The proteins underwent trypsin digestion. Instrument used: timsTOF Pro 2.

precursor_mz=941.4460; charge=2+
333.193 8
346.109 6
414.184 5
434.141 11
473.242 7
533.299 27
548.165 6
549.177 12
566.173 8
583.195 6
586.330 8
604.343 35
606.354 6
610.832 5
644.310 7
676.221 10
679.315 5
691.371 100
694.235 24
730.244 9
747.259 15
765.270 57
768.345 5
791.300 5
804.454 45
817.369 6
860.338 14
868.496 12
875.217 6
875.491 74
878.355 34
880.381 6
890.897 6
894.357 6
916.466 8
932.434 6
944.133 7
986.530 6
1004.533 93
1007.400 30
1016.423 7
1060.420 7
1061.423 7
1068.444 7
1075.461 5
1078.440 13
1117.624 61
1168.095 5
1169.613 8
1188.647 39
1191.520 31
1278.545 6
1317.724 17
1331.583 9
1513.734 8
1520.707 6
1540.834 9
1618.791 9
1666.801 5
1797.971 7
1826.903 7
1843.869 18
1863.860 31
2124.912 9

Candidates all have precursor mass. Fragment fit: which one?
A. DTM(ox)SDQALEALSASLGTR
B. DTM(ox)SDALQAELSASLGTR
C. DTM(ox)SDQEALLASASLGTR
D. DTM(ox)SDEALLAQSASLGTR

Candidate A. Match counts for b and y ions: 17 for A, 11 for B, 11 for C and 7 for D.

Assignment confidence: 99%
Fragment annotation:
333.193: y3+ +GTR
533.299: y5+ +SL
604.343: y6+ +A
691.371: y7+ +S
804.454: y8+ +L
875.491: y9+ +A
1004.533: y10+ +E
1117.624: y11+ +L
1188.647: y12+ +A
566.173: b5+
694.235: b6+ +Q
765.270: b7+ +A
878.355: b8+ +L
1007.400: b9+ +E
1078.440: b10+ +A
1191.520: b11+ +L
1278.545: b12+ +S
586.330: y6-H2O+
986.530: y10-H2O+
346.109: b3-H2O+
548.165: b5-H2O+
676.221: b6-H2O+
747.259: b7-H2O+
860.338: b8-H2O+
1060.420: b10-H2O+
1061.423: b10-NH3+
1331.583: b13-H2O+
932.434: prec-H2O++